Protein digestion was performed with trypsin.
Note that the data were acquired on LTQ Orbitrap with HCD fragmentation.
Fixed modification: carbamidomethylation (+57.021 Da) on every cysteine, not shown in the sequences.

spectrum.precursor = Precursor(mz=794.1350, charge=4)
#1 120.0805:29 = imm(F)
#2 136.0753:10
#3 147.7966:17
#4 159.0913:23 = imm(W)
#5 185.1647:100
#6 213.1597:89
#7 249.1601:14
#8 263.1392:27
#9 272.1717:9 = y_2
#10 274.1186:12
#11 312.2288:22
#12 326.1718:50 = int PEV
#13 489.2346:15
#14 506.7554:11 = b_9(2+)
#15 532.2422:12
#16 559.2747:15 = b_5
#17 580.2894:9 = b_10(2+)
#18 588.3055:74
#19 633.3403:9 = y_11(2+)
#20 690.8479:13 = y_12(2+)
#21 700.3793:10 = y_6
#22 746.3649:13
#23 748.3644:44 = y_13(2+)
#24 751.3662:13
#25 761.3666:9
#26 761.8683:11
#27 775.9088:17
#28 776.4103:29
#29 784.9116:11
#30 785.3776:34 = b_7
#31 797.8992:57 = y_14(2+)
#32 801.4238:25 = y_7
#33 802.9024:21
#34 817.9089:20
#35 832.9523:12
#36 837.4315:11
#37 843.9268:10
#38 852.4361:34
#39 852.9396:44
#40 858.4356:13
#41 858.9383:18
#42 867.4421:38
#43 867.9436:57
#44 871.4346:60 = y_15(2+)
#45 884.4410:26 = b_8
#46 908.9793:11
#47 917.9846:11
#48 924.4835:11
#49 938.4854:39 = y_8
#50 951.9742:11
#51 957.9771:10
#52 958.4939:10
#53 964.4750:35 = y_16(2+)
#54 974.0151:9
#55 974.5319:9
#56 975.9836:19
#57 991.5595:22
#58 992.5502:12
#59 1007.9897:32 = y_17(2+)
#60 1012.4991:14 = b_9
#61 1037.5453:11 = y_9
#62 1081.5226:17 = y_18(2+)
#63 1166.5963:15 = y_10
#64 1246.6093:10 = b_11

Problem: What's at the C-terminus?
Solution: R = arginine.

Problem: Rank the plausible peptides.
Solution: ISKDDPEVQFSWFVDDVEVHTAQTQPR (confident, 99%)

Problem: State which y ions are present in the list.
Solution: y2, y6, y7, y8, y9, y10, y11, y12, y13, y14, y15, y16, y17 and y18.

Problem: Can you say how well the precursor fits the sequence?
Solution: Calculation gives m/z 794.1348, hence an error of +0.2 ppm.

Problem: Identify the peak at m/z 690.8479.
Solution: The peak at m/z 690.8479 is the ion y_12(2+), which here means the last 12 residues (DVEVHTAQTQPR), charge 2+.